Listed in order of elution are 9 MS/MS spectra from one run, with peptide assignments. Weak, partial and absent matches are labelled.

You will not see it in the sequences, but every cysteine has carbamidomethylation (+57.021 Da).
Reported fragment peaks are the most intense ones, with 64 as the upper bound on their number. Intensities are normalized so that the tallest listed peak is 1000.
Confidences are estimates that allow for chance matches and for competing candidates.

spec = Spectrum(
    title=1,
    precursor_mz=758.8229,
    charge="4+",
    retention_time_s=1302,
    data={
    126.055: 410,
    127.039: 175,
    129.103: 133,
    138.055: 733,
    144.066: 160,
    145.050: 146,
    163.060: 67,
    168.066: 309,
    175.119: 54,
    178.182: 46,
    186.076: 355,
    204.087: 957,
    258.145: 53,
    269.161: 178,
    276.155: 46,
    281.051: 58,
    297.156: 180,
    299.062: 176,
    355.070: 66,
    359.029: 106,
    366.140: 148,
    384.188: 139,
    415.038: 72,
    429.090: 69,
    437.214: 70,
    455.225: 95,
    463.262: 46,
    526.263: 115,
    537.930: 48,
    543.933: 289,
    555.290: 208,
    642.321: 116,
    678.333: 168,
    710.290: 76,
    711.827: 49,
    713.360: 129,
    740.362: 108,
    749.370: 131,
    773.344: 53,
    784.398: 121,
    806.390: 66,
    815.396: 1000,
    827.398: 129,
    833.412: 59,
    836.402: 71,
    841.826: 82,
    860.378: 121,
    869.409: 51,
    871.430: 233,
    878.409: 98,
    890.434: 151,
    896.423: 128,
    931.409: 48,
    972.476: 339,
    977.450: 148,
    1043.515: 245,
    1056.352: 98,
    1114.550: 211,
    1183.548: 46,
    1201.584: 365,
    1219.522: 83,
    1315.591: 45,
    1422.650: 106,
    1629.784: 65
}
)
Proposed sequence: QGHSDSHYSSHSSSNTLSSNASSAHSDEK with an M+1 precursor (confidence 40%); else QGHSDSHYSSHSSSN(+0.98)TLSSNASSAHSDEK (confidence 10%); else something else (confidence 50%)
Ion assignments under the best match: 276.155: y2+ | 773.344: y7+ | 860.378: y8+ | 931.409: y9+ | 1219.522: y12+ | 129.103: y1-H2O+ | 258.145: y2-H2O+ | 1315.591: y13-NH3+ | 841.826: b16-NH3++

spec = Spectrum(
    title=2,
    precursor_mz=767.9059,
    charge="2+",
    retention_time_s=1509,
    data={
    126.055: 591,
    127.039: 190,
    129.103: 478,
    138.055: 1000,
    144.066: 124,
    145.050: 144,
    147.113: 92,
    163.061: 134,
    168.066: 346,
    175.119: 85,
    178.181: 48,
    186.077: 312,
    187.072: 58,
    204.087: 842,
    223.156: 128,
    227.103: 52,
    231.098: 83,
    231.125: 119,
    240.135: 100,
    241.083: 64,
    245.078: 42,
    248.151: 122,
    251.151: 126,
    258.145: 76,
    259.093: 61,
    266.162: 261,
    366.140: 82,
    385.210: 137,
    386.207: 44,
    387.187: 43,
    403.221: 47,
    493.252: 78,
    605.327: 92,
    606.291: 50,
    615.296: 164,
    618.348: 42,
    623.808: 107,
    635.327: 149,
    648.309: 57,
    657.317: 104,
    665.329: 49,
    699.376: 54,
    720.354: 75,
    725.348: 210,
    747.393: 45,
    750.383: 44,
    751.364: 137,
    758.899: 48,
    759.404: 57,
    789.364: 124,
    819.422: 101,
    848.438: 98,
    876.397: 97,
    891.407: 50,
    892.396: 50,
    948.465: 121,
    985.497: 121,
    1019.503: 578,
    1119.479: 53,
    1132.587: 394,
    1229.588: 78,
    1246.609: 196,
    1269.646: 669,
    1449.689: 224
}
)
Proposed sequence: HKHIAEVSQ(+0.98)EVTR (confidence 95%)
PTMs: deamidation on Q9 | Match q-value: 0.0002
Ion assignments: 175.119: y1+ | 720.354: y6+ | 819.422: y7+ | 948.465: y8+ | 1019.503: y9+ | 1132.587: y10+ | 1269.646: y11+ | 635.327: y11++ | 699.376: y12++ | 266.162: b2+ | 403.221: b3+ | 248.151: b2-H2O+ | 385.210: b3-H2O+ | 758.899: prec-H2O++ | 387.187: int(AEVS) | 759.404: prec-H2O++ isotope

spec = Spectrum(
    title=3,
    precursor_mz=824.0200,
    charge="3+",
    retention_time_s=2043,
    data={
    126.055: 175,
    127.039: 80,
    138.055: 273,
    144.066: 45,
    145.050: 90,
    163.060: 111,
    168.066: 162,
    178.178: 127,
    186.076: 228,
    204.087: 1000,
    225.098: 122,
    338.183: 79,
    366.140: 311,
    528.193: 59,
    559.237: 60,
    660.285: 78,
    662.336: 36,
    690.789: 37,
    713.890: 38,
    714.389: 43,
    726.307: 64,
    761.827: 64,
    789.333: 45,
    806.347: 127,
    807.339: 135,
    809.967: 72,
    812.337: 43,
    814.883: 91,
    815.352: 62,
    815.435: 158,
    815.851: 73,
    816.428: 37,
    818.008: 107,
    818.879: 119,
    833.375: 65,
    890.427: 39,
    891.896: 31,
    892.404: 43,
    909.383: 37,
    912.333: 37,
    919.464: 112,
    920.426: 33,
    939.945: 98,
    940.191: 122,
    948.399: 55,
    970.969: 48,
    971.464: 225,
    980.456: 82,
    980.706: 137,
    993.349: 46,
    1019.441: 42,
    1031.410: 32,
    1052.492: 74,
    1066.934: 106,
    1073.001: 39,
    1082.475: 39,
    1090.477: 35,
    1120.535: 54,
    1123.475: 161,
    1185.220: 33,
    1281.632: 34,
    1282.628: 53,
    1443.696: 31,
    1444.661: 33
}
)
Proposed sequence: SHLAEDSQ(+0.98)THSADAADGSDGDLNR (confidence 80%); else something else (confidence 20%)
Ion assignments: 833.375: y8+ | 948.399: y9+ | 1019.441: y10+ | 1090.477: y11+ | 909.383: y18++ | 1031.410: y20++ | 1066.934: y21++ | 1123.475: y22++ | 225.098: b2+ | 338.183: b3+ | 690.789: b13++ | 726.307: b14++ | 761.827: b15++ | 818.008: prec-H2O+++

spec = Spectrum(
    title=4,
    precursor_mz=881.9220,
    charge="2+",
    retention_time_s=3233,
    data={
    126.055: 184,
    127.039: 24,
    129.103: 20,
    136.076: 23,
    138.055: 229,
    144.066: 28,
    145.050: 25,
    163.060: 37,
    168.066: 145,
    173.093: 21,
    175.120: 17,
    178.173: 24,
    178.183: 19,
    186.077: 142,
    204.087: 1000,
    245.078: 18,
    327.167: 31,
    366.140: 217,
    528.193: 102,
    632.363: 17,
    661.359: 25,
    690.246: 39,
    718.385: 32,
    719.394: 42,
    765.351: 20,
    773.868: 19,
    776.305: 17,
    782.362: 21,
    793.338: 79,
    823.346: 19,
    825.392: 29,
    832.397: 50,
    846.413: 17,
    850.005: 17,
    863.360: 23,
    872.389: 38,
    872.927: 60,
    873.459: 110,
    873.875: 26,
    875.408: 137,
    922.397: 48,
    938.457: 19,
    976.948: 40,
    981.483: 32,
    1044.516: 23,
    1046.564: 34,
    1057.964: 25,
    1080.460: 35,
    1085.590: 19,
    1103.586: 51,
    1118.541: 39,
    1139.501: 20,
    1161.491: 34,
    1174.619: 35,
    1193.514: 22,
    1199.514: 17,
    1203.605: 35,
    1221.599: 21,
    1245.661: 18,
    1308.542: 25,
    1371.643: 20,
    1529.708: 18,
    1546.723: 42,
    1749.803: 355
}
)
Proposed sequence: SGTGGWVHGVSFSASGNR (confidence 45%); else something else (confidence 55%)
Ion assignments: 175.120: y1+ | 825.392: y8+ | 981.483: y10+ | 1118.541: y11+ | 782.362: b8+ | 938.457: b10+ | 872.927: prec-H2O++

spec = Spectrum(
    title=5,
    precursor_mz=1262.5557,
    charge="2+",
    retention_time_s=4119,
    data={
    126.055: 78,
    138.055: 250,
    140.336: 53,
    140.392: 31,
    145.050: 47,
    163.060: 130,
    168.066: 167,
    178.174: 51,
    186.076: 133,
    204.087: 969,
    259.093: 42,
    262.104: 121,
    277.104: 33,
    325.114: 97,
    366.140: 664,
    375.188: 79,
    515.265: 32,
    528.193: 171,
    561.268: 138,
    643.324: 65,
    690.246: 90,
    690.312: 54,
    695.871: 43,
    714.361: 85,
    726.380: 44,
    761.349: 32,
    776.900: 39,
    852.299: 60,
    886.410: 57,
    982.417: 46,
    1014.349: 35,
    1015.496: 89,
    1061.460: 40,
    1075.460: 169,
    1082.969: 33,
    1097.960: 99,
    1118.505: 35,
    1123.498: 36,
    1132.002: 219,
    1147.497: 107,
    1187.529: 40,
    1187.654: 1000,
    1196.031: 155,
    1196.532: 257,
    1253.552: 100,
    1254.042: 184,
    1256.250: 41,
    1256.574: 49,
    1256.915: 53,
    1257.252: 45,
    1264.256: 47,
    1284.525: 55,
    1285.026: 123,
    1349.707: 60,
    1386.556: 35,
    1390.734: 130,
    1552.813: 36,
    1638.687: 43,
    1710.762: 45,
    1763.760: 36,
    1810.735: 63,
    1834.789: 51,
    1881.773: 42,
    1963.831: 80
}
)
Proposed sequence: MVVGGAQAGDAGTYH(+15.99)CTAAEWIQD (confidence 95%)
PTMs: oxidation on H15 | Protein: Immunoglobulin superfamily member 8 (IGSF8, Q969P0) | Taxon: Homo sapiens
Ion assignments: 262.104: y2+ | 375.188: y3+ | 561.268: y4+ | 690.312: y5+ | 761.349: y6+ | 1638.687: y14+ | 1810.735: y16+ | 1881.773: y17+ | 1097.960: y21++ | 1147.497: y22++ | 515.265: b6+ | 643.324: b7+ | 714.361: b8+ | 886.410: b10+ | 1763.760: b18+ | 1834.789: b19+ | 1963.831: b20+ | 982.417: b20++ | 1075.460: b21++ | 1132.002: b22++ | 1196.031: b23++ | 1123.498: b22-NH3++ | 1253.552: prec-H2O++ | 1254.042: prec-NH3++ | 1196.532: b23++ isotope

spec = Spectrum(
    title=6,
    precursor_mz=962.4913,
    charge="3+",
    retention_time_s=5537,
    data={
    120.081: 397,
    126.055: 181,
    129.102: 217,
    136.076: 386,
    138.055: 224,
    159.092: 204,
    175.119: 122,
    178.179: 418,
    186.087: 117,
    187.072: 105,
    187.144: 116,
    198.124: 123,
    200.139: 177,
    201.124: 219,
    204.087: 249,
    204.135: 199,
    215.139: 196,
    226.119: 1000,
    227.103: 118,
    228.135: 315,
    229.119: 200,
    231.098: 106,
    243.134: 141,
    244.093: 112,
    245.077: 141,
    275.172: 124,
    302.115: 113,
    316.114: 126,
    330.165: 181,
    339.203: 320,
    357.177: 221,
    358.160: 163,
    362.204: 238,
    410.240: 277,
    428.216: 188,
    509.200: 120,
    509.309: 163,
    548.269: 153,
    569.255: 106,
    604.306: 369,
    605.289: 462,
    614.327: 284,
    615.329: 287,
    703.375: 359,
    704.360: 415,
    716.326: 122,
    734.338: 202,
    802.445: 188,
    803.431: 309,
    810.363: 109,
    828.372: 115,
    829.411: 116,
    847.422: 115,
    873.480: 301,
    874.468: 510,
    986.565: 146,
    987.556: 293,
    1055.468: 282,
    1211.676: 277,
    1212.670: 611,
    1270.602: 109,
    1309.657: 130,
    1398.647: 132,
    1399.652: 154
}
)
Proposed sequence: LQ(+0.98)DAFSAIGQNADLDLPQIAVVGGQ(+0.98)SAGK (confidence 90%); else LQ(+0.98)DAFSAIGQNADLDLPQ(+0.98)IAVVGGQSAGK (confidence 5%)
PTMs: deamidation on Q2 and deamidation on Q25
Ion assignments under the best match: 204.135: y2+ | 275.172: y3+ | 362.204: y4+ | 548.269: y6+ | 605.289: y7+ | 704.360: y8+ | 803.431: y9+ | 874.468: y10+ | 987.556: y11+ | 1212.670: y13+ | 243.134: b2+ | 358.160: b3+ | 734.338: b7+ | 847.422: b8+ | 129.102: y1-H2O+ | 716.326: b7-H2O+ | 829.411: b8-H2O+ | 215.139: a2+ | 330.165: a3+ | 244.093: int(GGQ(+0.98)) | 316.114: int(Q(+0.98)DA) | 339.203: int(LPQ) | 410.240: int(PQIA) | 509.309: int(PQIAV) | 120.081: immonium F

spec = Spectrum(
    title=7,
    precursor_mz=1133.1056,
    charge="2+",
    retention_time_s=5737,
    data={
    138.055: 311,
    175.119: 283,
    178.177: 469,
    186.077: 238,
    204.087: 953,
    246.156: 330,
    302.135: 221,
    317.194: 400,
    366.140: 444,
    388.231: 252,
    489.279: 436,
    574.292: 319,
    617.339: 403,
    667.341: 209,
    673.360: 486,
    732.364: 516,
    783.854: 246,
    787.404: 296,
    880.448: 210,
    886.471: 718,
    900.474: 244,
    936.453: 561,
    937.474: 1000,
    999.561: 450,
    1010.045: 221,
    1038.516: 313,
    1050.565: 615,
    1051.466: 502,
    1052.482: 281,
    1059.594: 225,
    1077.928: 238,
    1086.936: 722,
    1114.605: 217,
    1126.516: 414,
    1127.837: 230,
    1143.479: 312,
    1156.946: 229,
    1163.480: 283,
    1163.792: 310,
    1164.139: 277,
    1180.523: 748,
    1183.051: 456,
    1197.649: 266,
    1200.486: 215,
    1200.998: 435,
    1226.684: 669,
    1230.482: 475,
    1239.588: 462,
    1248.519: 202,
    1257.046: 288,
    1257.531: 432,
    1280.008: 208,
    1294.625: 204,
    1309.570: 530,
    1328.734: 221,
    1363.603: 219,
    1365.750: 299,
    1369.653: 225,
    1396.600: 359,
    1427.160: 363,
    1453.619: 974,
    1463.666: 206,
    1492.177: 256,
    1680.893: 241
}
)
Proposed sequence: VADVSISEVTTLLGNVHSPVVE (confidence 90%)
PTMs: none | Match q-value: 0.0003 | Protein: Microtubule-associated protein 2 (Map2, P20357) | Taxon: Mus musculus
Ion assignments: 667.341: y6+ | 880.448: y8+ | 937.474: y9+ | 1050.565: y10+ | 1365.750: y13+ | 1680.893: y16+ | 900.474: b9+ | 1328.734: b13+ | 1010.045: b20++ | 1059.594: b21++ | 1197.649: b12-H2O+

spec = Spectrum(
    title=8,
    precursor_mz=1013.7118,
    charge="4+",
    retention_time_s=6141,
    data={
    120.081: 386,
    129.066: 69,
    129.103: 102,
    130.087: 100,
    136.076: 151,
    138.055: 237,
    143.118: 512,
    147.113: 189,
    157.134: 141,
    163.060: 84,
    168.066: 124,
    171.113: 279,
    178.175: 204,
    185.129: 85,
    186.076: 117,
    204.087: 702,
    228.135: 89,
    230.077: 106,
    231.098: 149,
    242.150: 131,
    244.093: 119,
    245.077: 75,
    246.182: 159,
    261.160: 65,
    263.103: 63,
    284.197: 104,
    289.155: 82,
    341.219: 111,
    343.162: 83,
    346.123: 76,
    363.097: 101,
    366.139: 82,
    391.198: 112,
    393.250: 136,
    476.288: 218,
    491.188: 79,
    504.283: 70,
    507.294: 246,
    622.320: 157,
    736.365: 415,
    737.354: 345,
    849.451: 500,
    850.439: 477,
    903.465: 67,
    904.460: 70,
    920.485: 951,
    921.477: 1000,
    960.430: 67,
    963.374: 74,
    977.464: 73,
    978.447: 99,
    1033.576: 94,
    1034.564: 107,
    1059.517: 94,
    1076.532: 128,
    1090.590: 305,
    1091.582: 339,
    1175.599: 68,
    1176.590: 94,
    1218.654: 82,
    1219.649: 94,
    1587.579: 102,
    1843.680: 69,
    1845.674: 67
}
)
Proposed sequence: GILGYTEDQVVSCDFN(+0.98)SN(+0.98)SHSSTFDAGAGIALNDNFVK (confidence 50%); else GILGYTEDQVVSCDFNSN(+0.98)SHSSTFDAGAGIALNDNFVK with an M+1 precursor (confidence 10%); else GILGYTEDQVVSCDFN(+0.98)SNSHSSTFDAGAGIALNDNFVK with an M+1 precursor (confidence 10%); else something else (confidence 30%)
Ion assignments under the best match: 147.113: y1+ | 246.182: y2+ | 393.250: y3+ | 507.294: y4+ | 622.320: y5+ | 736.365: y6+ | 849.451: y7+ | 920.485: y8+ | 1033.576: y9+ | 1090.590: y10+ | 1218.654: y12+ | 171.113: b2+ | 284.197: b3+ | 341.219: b4+ | 504.283: b5+ | 977.464: b9+ | 1076.532: b10+ | 1175.599: b11+ | 129.103: y1-H2O+ | 130.087: y1-NH3+ | 903.465: y8-NH3+ | 960.430: b9-NH3+ | 143.118: a2+ | 476.288: a5+ | 129.066: int(AG) | 157.134: int(IA-CO) | 185.129: int(IA) | 228.135: int(QV) | 230.077: int(ND) | 231.098: int(TE) | 242.150: int(AGI) | 244.093: int(DQ) | 245.077: int(ED) | 263.103: int(DF) | 343.162: int(DQV) | 346.123: int(TED) | 363.097: int(SCD) | 491.188: int(NDNF) | 120.081: immonium F | 136.076: immonium Y | 904.460: y8-NH3+ isotope | 1219.649: y12+ isotope

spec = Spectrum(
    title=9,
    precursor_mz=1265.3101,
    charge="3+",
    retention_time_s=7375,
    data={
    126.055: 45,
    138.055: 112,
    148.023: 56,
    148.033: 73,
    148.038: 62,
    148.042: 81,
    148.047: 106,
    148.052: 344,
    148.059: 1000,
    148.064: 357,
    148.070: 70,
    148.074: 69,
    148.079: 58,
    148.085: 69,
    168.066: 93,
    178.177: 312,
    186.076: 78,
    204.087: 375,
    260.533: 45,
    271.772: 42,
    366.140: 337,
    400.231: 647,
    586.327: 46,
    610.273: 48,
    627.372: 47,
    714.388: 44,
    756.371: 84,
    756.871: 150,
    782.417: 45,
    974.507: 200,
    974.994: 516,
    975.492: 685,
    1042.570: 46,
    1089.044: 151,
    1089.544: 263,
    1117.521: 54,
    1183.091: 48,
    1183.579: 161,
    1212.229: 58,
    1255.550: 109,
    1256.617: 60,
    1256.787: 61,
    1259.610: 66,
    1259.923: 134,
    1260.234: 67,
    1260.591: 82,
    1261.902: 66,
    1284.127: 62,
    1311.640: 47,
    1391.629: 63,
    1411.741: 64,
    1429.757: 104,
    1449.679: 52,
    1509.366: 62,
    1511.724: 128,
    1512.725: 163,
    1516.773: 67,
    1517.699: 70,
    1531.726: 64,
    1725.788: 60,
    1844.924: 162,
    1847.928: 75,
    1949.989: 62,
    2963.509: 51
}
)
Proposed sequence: EALSIIGDIN(+0.98)TTTVSTPMPPPVDDSWLQ(+0.98)VQSVPAGR (confidence 40%); else EALSIIGDINTTTVSTPMPPPVDDSWLQ(+0.98)VQSVPAGR with an M+1 precursor (confidence 10%); else something else (confidence 50%)
Ion assignments under the best match: 400.231: y4+ | 586.327: y6+ | 714.388: y7+ | 974.994: y18++ | 1089.044: y20++ | 1183.091: y22++ | 627.372: b6+ | 1429.757: b14+ | 1516.773: b15+ | 1411.741: b14-H2O+ | 1259.610: prec-NH3+++ | 975.492: y18++ isotope | 1089.544: y20++ isotope

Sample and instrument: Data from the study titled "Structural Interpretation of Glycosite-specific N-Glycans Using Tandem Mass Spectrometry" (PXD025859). Sample conditions: organism: Mus musculus; material: brain; treatment: sialidase. The proteins underwent trypsin digestion. The spectra come from Orbitrap Fusion Lumos, and fragmentation was by HCD.